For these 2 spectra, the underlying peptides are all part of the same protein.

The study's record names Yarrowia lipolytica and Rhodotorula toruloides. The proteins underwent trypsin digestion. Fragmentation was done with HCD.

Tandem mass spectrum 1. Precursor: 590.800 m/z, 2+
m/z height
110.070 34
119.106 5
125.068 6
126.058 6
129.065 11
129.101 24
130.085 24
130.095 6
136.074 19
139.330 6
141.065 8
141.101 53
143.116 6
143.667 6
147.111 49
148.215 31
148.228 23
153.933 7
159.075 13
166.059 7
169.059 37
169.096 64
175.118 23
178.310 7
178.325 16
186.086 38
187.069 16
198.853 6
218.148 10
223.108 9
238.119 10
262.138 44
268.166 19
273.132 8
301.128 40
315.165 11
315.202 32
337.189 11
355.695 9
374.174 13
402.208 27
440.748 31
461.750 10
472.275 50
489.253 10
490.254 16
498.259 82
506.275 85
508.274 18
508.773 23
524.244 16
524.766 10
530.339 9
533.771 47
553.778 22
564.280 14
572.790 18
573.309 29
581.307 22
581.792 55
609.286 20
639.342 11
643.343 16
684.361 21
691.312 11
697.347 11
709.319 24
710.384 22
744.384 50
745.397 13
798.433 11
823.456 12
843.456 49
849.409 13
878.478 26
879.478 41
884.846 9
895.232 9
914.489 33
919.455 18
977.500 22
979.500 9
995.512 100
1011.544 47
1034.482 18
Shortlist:
* GQDGLHTPIDK (very strong, 99%)
Peak labels:
110.070 → Imm-H
129.101 → y1-H2O+
130.085 → y1-NH3+
147.111 → y1+
169.059 → b2-NH3+
186.086 → b2+
262.138 → y2+
355.695 → y6++
440.748 → y8++
472.275 → y4+
489.253 → y9-H2O++
498.259 → y9++
553.778 → y10-NH3++
581.792 → precursor-H2O++
691.312 → b7-H2O+
709.319 → b7+
710.384 → y6+
823.456 → y7+
919.455 → b9+
977.500 → y9-H2O+
995.512 → y9+
1034.482 → b10+

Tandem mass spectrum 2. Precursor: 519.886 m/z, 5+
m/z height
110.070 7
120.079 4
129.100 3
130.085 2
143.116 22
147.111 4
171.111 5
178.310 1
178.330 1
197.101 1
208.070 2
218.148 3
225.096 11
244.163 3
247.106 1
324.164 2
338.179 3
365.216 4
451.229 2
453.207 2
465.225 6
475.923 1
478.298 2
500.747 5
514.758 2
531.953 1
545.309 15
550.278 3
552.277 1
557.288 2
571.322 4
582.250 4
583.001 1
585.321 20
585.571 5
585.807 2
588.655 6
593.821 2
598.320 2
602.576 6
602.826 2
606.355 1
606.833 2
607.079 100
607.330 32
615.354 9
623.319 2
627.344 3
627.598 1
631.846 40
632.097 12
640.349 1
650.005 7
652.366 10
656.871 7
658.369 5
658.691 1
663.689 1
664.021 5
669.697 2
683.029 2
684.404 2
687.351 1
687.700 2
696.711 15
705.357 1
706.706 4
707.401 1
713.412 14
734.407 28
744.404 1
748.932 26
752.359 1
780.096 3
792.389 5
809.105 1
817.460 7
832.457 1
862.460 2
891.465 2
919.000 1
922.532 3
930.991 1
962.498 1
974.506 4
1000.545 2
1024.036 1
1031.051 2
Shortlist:
* AVSHLDEPLHALVGRPAPEQIFAK (very strong, 99%)
Peak labels:
110.070 → Imm-H
120.079 → Imm-F
129.100 → y1-H2O+
130.085 → y1-NH3+
143.116 → a2+
147.111 → y1+
171.111 → b2+
197.101 → internal SH-CO
218.148 → y2+
225.096 → internal SH
324.164 → internal VSH
338.179 → internal SHL
365.216 → y3+
453.207 → internal SHLD
478.298 → y4+
545.309 → y15+++
550.278 → b10++
583.001 → y16+++
585.807 → b11++
588.655 → b17+++
606.355 → y5+
607.330 → y11++
615.354 → y17+++
623.319 → b6+
656.871 → y12++
658.369 → y18+++
664.021 → b19+++
696.711 → y19+++
706.706 → b20+++
713.412 → y13++
734.407 → y20+++
744.404 → b21+++
748.932 → y14++
752.359 → b7+
780.096 → y21+++
809.105 → y22+++
817.460 → y15++
832.457 → y7+
922.532 → y17++
930.991 → b18++
962.498 → b9+
1000.545 → y9+

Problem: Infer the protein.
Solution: Salivary gland secretion 1 (FGENESH: predicted gene_14.135, A0A0K3CM42, Rhodotorula toruloides).

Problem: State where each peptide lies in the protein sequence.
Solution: AVSHLDEPLHALVGRPAPEQIFAK (122-145), GQDGLHTPIDK (386-396).

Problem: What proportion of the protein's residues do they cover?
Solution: Residues covered: 35; residues in the protein: 603; coverage: 6%.